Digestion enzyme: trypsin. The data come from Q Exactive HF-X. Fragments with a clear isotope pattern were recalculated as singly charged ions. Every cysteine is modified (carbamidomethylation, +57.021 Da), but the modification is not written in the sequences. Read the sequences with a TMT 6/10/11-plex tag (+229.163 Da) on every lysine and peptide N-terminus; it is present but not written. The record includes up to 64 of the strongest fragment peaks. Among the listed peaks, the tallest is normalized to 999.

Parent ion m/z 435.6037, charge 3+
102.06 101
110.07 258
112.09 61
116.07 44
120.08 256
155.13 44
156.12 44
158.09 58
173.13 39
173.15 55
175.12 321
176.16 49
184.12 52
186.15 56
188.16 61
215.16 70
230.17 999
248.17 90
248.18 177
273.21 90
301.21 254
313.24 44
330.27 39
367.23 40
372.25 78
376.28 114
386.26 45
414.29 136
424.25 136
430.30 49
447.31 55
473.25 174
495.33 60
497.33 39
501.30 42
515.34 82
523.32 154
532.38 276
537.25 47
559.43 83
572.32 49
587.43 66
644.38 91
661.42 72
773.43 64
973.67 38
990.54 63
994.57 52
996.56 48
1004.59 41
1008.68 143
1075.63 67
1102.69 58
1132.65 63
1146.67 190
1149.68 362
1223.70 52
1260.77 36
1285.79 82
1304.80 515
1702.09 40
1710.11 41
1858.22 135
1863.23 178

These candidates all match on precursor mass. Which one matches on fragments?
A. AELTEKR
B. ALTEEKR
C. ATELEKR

Choice B (ALTEEKR). The b and y ions that match come to 7 for A, 9 for B and 7 for C.

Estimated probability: 0.99
Assigned peaks: 102.06 [immonium E]; 112.09 [immonium R-NH3]; 158.09 [y1-NH3]; 175.12 [y1]; 230.17 [cleaved tag]; 273.21 [a1]; 301.21 [b1]; 414.29 [b2]; 497.33 [b3-H2O]; 515.34 [b3]; 532.38 [y2]; 644.38 [b4]; 661.42 [y3]; 773.43 [b5]; 1004.59 [y6]; 1304.80 [parent]